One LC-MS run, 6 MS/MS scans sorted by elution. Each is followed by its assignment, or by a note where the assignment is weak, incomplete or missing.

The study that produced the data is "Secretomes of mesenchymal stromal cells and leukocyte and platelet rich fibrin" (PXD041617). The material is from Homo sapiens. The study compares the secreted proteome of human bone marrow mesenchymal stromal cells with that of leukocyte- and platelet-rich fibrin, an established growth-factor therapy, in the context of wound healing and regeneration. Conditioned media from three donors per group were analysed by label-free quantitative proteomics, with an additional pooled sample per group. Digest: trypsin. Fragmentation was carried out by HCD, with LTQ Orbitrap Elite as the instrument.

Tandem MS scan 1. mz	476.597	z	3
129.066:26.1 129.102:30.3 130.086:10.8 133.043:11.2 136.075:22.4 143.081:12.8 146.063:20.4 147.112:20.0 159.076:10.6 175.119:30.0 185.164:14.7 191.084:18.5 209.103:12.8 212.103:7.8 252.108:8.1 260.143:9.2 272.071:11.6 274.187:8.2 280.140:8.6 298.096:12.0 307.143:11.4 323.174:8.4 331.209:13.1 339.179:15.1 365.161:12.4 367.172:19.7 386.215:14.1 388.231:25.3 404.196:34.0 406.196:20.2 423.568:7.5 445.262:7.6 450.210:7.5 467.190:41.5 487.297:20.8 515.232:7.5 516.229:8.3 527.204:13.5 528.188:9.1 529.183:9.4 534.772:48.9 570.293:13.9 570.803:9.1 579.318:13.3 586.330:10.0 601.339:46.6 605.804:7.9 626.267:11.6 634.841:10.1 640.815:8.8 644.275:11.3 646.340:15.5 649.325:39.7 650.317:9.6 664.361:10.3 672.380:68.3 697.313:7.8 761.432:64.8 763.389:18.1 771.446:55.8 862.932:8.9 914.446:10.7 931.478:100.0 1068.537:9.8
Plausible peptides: {"AAQGPNKPGYLVGR": "moderate, 80%"}
Annotated peaks:
- y7, 761.432
- y1, 175.119
- immonium Y, 136.075
- y11 2+, 579.318
- y3, 331.209
- b2, 143.081
- y12-NH3 2+, 634.841
- b7-NH3, 650.317
- y11-NH3 2+, 570.803
- y8 2+, 445.262

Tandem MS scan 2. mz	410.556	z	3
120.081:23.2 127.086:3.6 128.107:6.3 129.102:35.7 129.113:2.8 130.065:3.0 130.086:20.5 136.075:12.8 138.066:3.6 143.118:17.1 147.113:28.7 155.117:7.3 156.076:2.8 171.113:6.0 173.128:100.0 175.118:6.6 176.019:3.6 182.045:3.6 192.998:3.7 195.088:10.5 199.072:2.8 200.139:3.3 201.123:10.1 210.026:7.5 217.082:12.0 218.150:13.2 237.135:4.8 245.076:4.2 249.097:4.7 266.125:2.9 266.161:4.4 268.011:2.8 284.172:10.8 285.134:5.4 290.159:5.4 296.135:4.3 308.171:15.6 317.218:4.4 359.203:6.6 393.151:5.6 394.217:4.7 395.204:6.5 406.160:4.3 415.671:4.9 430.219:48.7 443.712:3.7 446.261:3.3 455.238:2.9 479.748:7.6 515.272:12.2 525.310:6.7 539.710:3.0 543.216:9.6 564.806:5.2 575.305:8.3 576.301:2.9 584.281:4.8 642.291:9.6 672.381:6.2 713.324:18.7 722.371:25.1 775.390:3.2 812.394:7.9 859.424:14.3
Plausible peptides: {"TVAVHFEEVAK": "very high, 99%"}
Protein's organism: Homo sapiens
Annotated peaks:
- a2, 173.128
- y7 2+, 430.219
- y1-H2O, 129.102
- y1, 147.113
- y6, 722.371
- immonium F, 120.081
- y1-NH3, 130.086
- internal VA-CO, 143.118
- internal AVH, 308.171
- y7, 859.424
- y2, 218.150
- y9 2+, 515.272
- b2, 201.123
- internal HFEE, 543.216
- y5, 575.305
- y8 2+, 479.748
- internal VA, 171.113
- internal HF, 285.134
- y10 2+, 564.806
- internal VH, 237.135
- y3, 317.218
- internal FEE, 406.160
- y2-H2O, 200.139
- y4, 446.261
- internal AVHF, 455.238

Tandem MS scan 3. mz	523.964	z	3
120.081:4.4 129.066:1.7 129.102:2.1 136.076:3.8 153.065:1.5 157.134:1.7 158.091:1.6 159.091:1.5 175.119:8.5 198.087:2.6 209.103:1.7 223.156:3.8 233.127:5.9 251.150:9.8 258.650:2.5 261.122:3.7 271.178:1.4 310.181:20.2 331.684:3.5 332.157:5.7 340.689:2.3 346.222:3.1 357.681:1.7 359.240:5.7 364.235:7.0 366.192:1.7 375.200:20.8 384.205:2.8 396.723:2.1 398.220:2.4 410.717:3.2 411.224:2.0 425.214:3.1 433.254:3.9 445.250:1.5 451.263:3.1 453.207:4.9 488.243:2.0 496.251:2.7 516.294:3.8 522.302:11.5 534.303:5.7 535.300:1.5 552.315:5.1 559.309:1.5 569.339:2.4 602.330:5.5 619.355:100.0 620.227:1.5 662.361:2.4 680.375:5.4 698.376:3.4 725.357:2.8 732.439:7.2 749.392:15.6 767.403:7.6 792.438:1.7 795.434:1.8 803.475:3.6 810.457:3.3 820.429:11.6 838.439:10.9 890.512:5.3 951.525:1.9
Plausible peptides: {"HLISTQSAIPYALR": "very high, 99%"}
Protein's organism: Homo sapiens
Annotated peaks:
- y5, 619.355
- b7-H2O 2+, 375.200
- y5 2+, 310.181
- b7-H2O, 749.392
- b8-H2O, 820.429
- y4, 522.302
- b8, 838.439
- b2, 251.150
- y1, 175.119
- b7, 767.403
- y6, 732.439
- b3, 364.235
- internal PY-CO, 233.127
- y3, 359.240
- b5-H2O, 534.303
- internal PYA, 332.157
- y5-NH3, 602.330
- b6, 680.375
- y8, 890.512
- b5, 552.315
- b4-H2O, 433.254
- immonium Y, 136.076
- a2, 223.156
- internal PY, 261.122
- y7, 803.475
- b6-H2O 2+, 331.684
- b13 2+, 698.376
- b8-H2O 2+, 410.717
- b3-H2O, 346.222
- b4, 451.263
- b7 2+, 384.205
- b6-H2O, 662.361
- b6 2+, 340.689
- b9, 951.525
- y1-NH3, 158.091
- y2-NH3, 271.178

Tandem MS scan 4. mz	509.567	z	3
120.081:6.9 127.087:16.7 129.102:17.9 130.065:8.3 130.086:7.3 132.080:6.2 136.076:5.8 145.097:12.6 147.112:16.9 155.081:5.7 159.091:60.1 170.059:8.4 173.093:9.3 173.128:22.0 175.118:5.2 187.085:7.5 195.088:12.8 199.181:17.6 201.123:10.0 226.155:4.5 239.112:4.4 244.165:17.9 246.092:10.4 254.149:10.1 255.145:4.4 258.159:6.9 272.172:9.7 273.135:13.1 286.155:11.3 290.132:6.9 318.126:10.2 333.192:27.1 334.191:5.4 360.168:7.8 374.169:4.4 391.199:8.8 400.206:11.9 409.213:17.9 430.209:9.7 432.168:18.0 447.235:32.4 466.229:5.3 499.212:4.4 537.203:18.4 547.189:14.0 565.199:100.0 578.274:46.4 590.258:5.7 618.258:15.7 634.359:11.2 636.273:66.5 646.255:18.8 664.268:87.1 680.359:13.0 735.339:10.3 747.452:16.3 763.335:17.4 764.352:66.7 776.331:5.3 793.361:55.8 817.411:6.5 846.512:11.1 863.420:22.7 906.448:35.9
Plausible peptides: {"HGT[Dehydrated]DDGVVWMNWK": "very low, 35%", "HGTD[Dehydrated]DGVVWMNWK": "very low, 25%", "HGTDD[Dehydrated]GVVWMNWK": "very low, 25%"}
The site of the modification is ambiguous.
Protein's organism: Homo sapiens
Annotated peaks (best match):
- b6, 565.199
- b7, 664.268
- y5, 764.352
- a7, 636.273
- immonium W, 159.091
- y4, 578.274
- y3, 447.235
- y2, 333.192
- y6, 863.420
- b7-H2O, 646.255
- a6, 537.203
- internal WMN, 432.168
- y1-H2O, 129.102
- b8, 763.335
- y1, 147.112
- b6-H2O, 547.189
- b2, 195.088
- internal VW, 286.155
- internal MN, 246.092
- a8, 735.339
- internal WM, 318.126
- y3-NH3, 430.209
- y1-NH3, 130.086
- internal WM-CO, 290.132
- internal VW-CO, 258.159
- y5-NH3 2+, 374.169

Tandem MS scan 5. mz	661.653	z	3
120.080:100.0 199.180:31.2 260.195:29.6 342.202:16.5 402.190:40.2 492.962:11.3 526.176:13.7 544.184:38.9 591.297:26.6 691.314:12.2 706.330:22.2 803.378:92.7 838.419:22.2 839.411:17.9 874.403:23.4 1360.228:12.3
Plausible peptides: {"ILDISMMTGFAPDTDDLK": "high, 90%"}
Protein's organism: Homo sapiens
Annotated peaks:
- immonium F, 120.080
- y7, 803.378
- y7 2+, 402.190
- internal PDTDD, 544.184
- a2, 199.180
- y2, 260.195
- y5, 591.297
- y8, 874.403
- y6, 706.330
- b3, 342.202

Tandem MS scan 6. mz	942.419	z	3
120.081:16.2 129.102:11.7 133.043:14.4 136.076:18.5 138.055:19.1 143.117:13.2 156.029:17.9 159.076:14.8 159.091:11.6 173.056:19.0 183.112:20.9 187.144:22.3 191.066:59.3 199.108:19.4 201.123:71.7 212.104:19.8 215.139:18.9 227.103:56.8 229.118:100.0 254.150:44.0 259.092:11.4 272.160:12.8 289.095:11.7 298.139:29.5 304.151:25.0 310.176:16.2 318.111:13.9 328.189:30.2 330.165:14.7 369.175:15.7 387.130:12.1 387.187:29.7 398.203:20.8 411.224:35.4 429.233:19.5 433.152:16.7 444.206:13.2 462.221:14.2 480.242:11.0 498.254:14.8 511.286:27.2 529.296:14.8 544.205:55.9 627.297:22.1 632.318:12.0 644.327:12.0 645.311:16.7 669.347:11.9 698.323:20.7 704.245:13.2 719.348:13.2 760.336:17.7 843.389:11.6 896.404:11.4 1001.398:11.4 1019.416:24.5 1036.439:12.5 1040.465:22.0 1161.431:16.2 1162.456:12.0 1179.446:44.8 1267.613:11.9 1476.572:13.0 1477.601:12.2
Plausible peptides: {"EVVTSEDGSDC[Carbamidomethyl]PEAMDLGTLSGIGTLDG": "high, 90%"}
Protein's organism: Homo sapiens
Annotated peaks:
- b2, 229.118
- a2, 201.123
- y2, 191.066
- internal PE, 227.103
- internal PEAMD, 544.205
- b11, 1179.446
- internal LGT-H2O, 254.150
- b4-H2O, 411.224
- b3, 328.189
- y4-H2O, 387.187
- internal PEA, 298.139
- y3, 304.151
- b10, 1019.416
- internal TL-CO, 187.144
- b6-H2O, 627.297
- b4, 429.233
- internal PE-CO, 199.108
- y2-H2O, 173.056
- internal TL, 215.139
- b7, 760.336
- b6, 645.311
- b3-H2O, 310.176
- b11-H2O, 1161.431
- internal GT, 159.076
- b5-H2O, 498.254
- internal TLD, 330.165
- immonium C(cam), 133.043
- y5, 462.221
- internal AMD, 318.111
- y5-H2O, 444.206
- y8, 719.348
- b14, 1476.572
- internal LGT, 272.160
- internal C[Carbamidomethyl]PE, 387.130
- y7, 632.318
- b10-H2O, 1001.398